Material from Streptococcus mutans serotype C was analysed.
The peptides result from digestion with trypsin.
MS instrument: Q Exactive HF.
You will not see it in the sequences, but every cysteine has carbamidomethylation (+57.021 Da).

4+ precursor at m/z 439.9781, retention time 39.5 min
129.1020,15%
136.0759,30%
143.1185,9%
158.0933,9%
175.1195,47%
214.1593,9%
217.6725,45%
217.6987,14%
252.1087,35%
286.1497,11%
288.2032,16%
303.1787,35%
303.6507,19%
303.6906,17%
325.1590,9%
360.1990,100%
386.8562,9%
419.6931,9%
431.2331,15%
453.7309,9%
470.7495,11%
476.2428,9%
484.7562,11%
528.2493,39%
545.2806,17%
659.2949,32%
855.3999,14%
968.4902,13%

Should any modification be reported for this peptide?
No, none.

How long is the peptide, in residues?
Number of residues: 15.

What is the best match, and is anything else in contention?
1. NHFKEAQIIMNAGQR, probability 0.99

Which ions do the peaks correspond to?
y1-NH3 = 158.0933 | y1 = 175.1195 | b2 = 252.1087 | y2-NH3 = 286.1497 | y2 = 303.1787 | y3 = 360.1990 | b7-NH3^2 = 419.6931 | y4 = 431.2331 | b8-NH3^2 = 476.2428 | b8^2 = 484.7562 | y5-NH3 = 528.2493 | y5 = 545.2806 | y6-NH3 = 659.2949 | b7 = 855.3999 | b8 = 968.4902

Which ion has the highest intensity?
The m/z 360.1990 peak is y3, meaning the last 3 residues (GQR), charge 1+.